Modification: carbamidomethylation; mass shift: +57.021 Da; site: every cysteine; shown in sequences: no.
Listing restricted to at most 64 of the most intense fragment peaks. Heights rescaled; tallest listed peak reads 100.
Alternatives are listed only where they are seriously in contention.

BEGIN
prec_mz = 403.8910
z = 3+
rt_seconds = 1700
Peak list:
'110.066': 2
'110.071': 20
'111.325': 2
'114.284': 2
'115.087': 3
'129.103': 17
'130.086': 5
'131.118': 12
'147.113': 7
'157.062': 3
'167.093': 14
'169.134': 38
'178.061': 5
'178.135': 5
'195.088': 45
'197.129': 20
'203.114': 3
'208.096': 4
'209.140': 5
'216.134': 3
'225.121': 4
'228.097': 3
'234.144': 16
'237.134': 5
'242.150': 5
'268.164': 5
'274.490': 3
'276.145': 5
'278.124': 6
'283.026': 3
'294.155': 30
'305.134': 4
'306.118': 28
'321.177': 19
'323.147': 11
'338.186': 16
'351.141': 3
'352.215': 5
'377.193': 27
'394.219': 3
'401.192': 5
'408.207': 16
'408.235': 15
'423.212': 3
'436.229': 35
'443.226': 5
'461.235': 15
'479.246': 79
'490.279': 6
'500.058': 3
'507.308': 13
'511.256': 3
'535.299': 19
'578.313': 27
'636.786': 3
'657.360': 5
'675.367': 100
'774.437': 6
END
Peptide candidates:
1. LQGHVPVASSSK | high
Theoretical neutral mass: 1208.6513 Da | Bond coverage: 9 of 11 | From protein: Apoptosis facilitator Bcl-2-like protein 14 (BCL2L14, Q9BZR8) | Species: Homo sapiens
Fragment matches:
675.367  y7
479.246  y5
195.088  internal-GH
169.134  internal-VP-28
436.229  b4
294.155  internal-GHV
578.313  y6
197.129  internal-VP
110.071  imm H
535.299  b5
321.177  y3
129.103  y1-18
408.207  y4
234.144  y2
338.186  y7^2
408.235  a4
461.235  y5-18
167.093  internal-GH-28
323.147  internal-QGH
147.113  y1
774.437  y8
237.134  internal-HV
209.140  internal-HV-28
130.086  y1-17
242.150  b2
657.360  y7-18
268.164  internal-PVA
225.121  b2-17
216.134  y2-18

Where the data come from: Taxonomy: Homo sapiens. Fragmented using HCD.